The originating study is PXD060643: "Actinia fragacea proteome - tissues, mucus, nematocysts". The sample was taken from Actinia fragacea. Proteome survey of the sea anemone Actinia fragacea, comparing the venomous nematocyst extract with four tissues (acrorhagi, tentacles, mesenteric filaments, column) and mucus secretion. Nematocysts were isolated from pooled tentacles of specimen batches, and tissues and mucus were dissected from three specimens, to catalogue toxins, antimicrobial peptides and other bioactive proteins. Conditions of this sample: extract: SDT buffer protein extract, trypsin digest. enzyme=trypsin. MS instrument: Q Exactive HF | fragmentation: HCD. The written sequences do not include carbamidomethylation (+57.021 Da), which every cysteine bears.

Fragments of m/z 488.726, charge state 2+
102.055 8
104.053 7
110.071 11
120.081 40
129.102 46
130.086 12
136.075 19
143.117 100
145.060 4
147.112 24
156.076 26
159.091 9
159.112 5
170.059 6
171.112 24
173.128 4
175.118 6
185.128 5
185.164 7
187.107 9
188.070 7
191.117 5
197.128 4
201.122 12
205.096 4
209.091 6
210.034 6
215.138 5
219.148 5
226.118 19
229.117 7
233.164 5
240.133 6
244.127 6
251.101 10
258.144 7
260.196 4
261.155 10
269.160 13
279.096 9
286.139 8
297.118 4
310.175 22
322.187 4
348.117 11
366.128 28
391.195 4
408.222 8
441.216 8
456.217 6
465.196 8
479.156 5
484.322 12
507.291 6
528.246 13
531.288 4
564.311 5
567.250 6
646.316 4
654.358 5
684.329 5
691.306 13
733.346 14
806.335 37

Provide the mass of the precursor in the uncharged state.
Neutral mass = 2 × (m/z − 1.00728) = 975.437 Da.

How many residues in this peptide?
Residues: 8.

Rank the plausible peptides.
  GLDYSMYK | 0.99

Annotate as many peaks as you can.
147.112 y1 +K | 310.175 y2 +Y | 441.216 y3 +M | 528.246 y4 +S | 691.306 y5 +Y | 806.335 y6 +D | 171.112 b2 +GL | 286.139 b3 +D | 129.102 y1-H2O | 130.086 y1-NH3 | 143.117 a2 | 258.144 a3 | 348.117 DYS-H2O internal | 366.128 DYS internal | 104.053 imm M | 136.075 imm Y

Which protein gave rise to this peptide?
Carbonic anhydrase (LOC116306277, A0A6P8IXM9, Actinia tenebrosa), residues 183 to 190.

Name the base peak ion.
It is a2 at m/z 143.117: the first 2 residues (GL), charge 1+, minus CO.